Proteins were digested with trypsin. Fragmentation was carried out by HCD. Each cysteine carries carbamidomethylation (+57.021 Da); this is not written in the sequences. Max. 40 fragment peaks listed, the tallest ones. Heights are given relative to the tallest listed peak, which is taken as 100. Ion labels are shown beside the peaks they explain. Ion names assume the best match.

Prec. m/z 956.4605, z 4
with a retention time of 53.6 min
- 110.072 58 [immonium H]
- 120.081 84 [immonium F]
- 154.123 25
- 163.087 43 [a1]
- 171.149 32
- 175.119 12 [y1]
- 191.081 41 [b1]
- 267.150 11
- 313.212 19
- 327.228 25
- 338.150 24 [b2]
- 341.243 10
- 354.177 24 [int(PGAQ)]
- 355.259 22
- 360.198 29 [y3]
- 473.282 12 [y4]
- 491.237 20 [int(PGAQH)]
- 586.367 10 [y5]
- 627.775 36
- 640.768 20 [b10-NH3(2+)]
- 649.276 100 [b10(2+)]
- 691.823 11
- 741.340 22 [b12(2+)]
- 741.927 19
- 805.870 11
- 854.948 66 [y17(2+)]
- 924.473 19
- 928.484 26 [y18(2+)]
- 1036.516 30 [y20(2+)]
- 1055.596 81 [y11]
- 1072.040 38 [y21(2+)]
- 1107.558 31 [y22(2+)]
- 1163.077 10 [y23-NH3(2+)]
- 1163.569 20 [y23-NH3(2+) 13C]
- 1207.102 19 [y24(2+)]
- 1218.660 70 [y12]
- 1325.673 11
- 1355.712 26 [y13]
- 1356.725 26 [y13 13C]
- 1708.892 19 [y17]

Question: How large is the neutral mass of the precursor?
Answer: From (m/z − 1.00728) × 4 we get 3821.813 Da.

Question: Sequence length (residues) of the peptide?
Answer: The peptide has 35 residues.

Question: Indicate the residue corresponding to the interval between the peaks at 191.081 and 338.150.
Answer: That is a gap of 147.069, so it matches phenylalanine (F) (residue mass 147.068).

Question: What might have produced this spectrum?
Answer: [Carbamyl]-FFSDKETFHDIAQAASEFPGAQHYVGGNAALIGQR
Confidence: 90%